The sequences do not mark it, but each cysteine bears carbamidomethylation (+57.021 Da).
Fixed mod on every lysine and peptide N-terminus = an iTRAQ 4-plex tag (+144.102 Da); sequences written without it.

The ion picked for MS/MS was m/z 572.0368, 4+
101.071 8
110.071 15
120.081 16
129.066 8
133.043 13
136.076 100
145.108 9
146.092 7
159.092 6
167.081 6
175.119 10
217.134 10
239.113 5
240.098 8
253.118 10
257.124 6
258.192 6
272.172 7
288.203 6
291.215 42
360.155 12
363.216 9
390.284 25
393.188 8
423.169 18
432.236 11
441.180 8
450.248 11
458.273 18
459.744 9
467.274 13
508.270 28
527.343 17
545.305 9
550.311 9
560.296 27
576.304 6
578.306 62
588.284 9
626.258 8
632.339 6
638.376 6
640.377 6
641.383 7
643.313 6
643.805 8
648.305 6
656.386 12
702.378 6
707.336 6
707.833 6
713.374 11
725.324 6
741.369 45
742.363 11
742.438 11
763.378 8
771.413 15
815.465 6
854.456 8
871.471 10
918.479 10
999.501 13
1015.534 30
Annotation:
* 291.215 = y1 +K
* 390.284 = y2 +V
* 527.343 = y3 +H
* 656.386 = y4 +E
* 771.413 = y5 +D
* 918.479 = y6 +F
* 459.744 = y6^2+
* 1015.534 = y7 +P
* 508.270 = y7^2+
* 588.284 = y8^2+ +C
* 363.216 = b2 +AF
* 450.248 = b3 +S
* 578.306 = b4 +Q
* 741.369 = b5 +Y
* 854.456 = b6 +L
* 638.376 = y4-H2O
* 643.313 = y9-H2O^2+
* 643.805 = y9-NH3^2+
* 707.336 = y10-H2O^2+
* 707.833 = y10-NH3^2+
* 432.236 = b3-H2O
* 560.296 = b4-H2O
* 550.311 = a4
* 713.374 = a5
* 257.124 = internal QQ
* 360.155 = internal PFD
* 626.258 = internal PFDEH
* 725.324 = internal PFDEHV
* 101.071 = Q immonium
* 110.071 = H immonium
* 120.081 = F immonium
* 133.043 = C(cam) immonium
* 136.076 = Y immonium
* 145.108 = cleaved tag
Candidates, best first:
#1 AFSQYLQQCPFDEHVK (99%)
Modified residues: only the fixed ones
Formula: C98[13C]6H153N25[15N]2O29S
Termini: one end was not made by the enzyme
Residues whose order the peaks leave open: A1-F2

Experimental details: The sample was taken from Mus musculus. Protease: trypsin. Source instrument: Q Exactive.